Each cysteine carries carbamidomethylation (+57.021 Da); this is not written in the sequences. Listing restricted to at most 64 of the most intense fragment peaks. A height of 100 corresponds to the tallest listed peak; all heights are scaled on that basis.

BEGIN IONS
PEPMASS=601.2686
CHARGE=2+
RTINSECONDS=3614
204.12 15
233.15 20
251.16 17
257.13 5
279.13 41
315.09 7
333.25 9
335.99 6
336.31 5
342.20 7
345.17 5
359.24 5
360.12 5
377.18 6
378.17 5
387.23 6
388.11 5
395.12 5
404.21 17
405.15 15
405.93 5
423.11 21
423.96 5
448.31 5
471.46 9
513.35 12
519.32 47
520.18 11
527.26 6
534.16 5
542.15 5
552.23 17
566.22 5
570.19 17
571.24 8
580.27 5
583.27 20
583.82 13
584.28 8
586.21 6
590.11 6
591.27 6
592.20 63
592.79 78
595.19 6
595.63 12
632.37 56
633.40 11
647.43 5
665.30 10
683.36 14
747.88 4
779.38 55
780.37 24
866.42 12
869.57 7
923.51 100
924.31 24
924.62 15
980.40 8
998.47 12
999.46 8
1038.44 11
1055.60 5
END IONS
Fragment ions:
m/z 204.12: y2
m/z 251.16: a2
m/z 279.13: b2
m/z 315.09: y3-H2O
m/z 333.25: y3
m/z 335.99: b3
m/z 387.23: y4-NH3
m/z 395.12: a4
m/z 404.21: y4
m/z 423.11: b4
m/z 423.96: b4 iso1
m/z 519.32: y5
m/z 520.18: y5 iso1
m/z 552.23: b5-H2O
m/z 570.19: b5
m/z 571.24: b5 iso1
m/z 592.20: p-H2O^2
m/z 632.37: y6
m/z 633.40: y6 iso1
m/z 665.30: b6-H2O
m/z 683.36: b6
m/z 779.38: y7
m/z 866.42: y8
m/z 923.51: y9
m/z 980.40: b9-H2O
m/z 998.47: b9
m/z 999.46: b9 iso1
m/z 1038.44: y10
Assignment: YDGSFIDAEGK [0.99]
Mods: none
Theoretical neutral mass: 1200.5299 Da
Error: -6.0 ppm
Matched intensity: 62%
Cleavages seen: 9 of 10
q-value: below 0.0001
Protein: Glutamate synthase (AB1Y20_009797, A0AB34K6B4)
Protein positions: 314-324
Precursor neutral mass: 1200.523 Da
Stretches of unproven order: G10-K11

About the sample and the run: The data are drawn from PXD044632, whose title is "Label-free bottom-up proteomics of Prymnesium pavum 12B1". The origin of the sample is Prymnesium parvum. The sample: strain: 12B1; material: lyophilized cell pellet; extract: tryptic peptides (urea/SDS lysate). Cleaved with trypsin. Fragmentation by CID; spectra measured on Orbitrap Fusion. Expect fragment mass errors of up to 0.5 m/z.